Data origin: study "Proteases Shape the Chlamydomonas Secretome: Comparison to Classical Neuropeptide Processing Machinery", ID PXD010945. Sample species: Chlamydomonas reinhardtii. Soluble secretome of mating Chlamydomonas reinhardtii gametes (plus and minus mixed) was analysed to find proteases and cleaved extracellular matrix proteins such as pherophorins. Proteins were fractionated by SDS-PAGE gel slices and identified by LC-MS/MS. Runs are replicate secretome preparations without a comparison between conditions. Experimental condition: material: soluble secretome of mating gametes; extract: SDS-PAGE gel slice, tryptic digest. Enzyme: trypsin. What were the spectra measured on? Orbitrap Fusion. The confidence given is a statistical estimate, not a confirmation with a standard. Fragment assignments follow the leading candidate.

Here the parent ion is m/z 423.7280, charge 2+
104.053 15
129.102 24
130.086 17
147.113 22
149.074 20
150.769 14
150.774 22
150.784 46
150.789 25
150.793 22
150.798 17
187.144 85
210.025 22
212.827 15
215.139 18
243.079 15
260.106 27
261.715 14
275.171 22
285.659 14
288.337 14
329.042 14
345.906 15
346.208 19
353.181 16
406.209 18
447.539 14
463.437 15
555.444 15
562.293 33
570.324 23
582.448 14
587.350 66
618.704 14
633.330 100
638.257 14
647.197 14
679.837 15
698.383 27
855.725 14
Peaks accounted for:
  147.113 y1
  275.171 y3
  346.208 y4
  587.350 y6
  260.106 b2
  129.102 y1-H2O
  130.086 y1-NH3
  570.324 y6-NH3
  698.383 y7-NH3
  243.079 b2-NH3
  104.053 immonium M
Hits:
1. MQQLAGAK, 99%
Mods: none; Molecular formula: C35H63N11O11S; Calculated monoisotopic mass: 845.4429 Da; Share of listed intensity explained: 29%; Species: Chlamydomonas reinhardtii